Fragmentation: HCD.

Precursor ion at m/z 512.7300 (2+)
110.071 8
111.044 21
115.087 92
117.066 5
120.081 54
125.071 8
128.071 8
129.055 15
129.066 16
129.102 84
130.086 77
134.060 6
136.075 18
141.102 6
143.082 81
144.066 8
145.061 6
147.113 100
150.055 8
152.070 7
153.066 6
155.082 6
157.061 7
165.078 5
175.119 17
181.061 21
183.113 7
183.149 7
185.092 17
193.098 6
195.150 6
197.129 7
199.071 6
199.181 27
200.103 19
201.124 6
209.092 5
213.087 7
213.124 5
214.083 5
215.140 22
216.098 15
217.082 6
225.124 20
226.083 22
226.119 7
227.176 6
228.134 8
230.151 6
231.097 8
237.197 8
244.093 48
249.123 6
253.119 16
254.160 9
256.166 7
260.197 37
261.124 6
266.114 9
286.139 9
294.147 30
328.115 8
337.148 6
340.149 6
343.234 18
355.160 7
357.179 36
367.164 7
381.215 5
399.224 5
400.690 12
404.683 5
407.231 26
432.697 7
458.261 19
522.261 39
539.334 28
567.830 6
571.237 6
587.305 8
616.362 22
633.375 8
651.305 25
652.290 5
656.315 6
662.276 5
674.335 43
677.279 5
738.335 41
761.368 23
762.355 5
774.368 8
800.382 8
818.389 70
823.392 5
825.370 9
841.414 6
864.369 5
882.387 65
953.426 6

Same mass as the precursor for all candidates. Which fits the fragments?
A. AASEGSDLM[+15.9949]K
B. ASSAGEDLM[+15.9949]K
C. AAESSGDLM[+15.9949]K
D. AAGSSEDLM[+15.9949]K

Choose D, AAGSSEDLM[+15.9949]K.

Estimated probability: 0.90
Assigned peaks: 115.09 [a2]; 125.07 [b2-H2O]; 129.10 [y1-H2O]; 130.09 [y1-NH3]; 143.08 [b2]; 147.11 [y1]; 200.10 [b3]; 216.10 [int(AGS)]; 230.15 [y2-CH4SO]; 294.15 [y2]; 343.23 [y3-CH4SO]; 407.23 [y3]; 432.70 [y8-H2O++]; 458.26 [y4-CH4SO]; 522.26 [y4]; 587.31 [y5-CH4SO]; 651.31 [y5]; 674.34 [y6-CH4SO]; 738.34 [y6]; 761.37 [y7-CH4SO]; 818.39 [y8-CH4SO]; 825.37 [y7]; 864.37 [y8-H2O]; 882.39 [y8]; 953.43 [y9]